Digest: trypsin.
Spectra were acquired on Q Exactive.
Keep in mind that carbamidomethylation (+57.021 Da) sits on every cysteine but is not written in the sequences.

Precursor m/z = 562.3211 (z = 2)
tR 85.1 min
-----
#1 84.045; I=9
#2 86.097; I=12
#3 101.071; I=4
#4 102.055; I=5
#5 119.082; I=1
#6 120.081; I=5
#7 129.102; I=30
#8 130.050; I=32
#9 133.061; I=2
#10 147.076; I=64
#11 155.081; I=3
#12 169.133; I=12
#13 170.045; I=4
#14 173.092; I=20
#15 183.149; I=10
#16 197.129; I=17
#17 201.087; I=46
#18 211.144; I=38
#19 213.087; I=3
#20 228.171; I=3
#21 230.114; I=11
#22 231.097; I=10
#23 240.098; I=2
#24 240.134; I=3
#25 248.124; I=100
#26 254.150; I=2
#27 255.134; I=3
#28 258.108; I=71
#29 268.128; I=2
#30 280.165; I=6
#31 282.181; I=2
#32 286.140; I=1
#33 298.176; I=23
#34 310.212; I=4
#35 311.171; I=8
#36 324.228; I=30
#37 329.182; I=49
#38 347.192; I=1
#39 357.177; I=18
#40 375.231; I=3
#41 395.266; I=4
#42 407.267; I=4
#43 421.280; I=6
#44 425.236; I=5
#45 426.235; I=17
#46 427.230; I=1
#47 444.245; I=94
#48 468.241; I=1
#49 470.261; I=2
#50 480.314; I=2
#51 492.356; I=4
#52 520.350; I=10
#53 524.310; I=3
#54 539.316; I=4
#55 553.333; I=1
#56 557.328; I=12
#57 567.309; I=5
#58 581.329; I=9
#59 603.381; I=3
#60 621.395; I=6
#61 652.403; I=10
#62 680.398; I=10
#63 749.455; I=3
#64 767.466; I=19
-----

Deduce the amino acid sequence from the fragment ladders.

Given a precursor m/z of 562.3211 and a charge of 2+, the neutral mass equals 1122.628 Da.

Start at 19.018 (water plus a proton) and follow the y series from the C-terminus:
y1 147.076: +128.058 = Q
y2 248.124: +101.048 = T
y3 347.192: +99.068 = V
y4 444.245: +97.053 = P
y5 557.328: +113.083 = L/I
y7 767.466: +210.138 = perhaps L/I + P (order unknown)
From the last y ion to the whole peptide (MH+): 356.17 = an open gap

Start at 1.007 (a proton) and follow the b series from the N-terminus:
b2 201.087: +200.080 = perhaps A + E (order unknown)
b3 258.108: +57.021 = G
b4 357.177: +99.069 = V
b6 567.309: +210.132 = perhaps L/I + P (order unknown)
b7 680.398: +113.089 = L/I

From these steps alone: [gap 200.080]GV[gap 210.132]LPVTQ. L stands for leucine or isoleucine, which have the same mass.

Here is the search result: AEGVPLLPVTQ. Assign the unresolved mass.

- AE: calculated 200.080, observed 200.080
- PL: calculated 210.137, observed 210.132
Calculated mass 1122.628 Da; observed 1122.628 Da.

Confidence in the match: almost certain
Ions assigned: 84.045: Imm-E-H2O; 86.097: Imm-L/I; 101.071: Imm-Q; 102.055: Imm-E; 130.050: y1-NH3; 147.076: y1; 169.133: int. VP-CO; 173.092: a2; 183.149: int. PL-CO; 197.129: int. VP; 201.087: b2; 211.144: int. PL; 230.114: a3; 231.097: y2-NH3; 240.098: b3-H2O; 248.124: y2; 254.150: int. GVP; 258.108: b3; 268.128: int. EGV-H2O; 280.165: int. PVT-H2O; 286.140: int. EGV; 298.176: int. PVT; 310.212: int. VPL; 324.228: int. PLL; 329.182: y3-H2O; 347.192: y3; 357.177: b4; 421.280: int. PLLP; 426.235: y4-H2O; 444.245: y4; 520.350: int. PLLPV; 539.316: y5-H2O; 557.328: y5; 567.309: b6; 621.395: int. PLLPVT; 652.403: y6-H2O; 680.398: b7; 749.455: y7-H2O; 767.466: y7